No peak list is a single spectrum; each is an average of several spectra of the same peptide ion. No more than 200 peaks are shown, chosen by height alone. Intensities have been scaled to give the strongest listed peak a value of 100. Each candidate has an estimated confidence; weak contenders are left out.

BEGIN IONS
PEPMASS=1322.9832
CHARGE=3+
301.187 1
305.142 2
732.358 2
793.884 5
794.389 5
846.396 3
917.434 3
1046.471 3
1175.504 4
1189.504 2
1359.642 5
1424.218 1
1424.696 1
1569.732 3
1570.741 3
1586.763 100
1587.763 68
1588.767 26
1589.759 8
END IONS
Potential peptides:
  TANEKSTMQELNSRLASYLDKVQALEEANNDLENK, probability 0.60
Peak labels:
ion	m/z
y14	1586.763
y14 M+1	1587.763
y14 M+2	1588.767
y14 M+3	1589.759
y14^2	793.884
y14^2 M+1	794.389
y12	1359.642
y10	1175.504
y14-17	1569.732
y9	1046.471
y8	917.434
y7	846.396
y14-17 M+1	1570.741
b7	732.358
y25^2 M+1	1424.696
y25^2	1424.218

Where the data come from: The sample was obtained from Homo sapiens. Precursors were fragmented using HCD.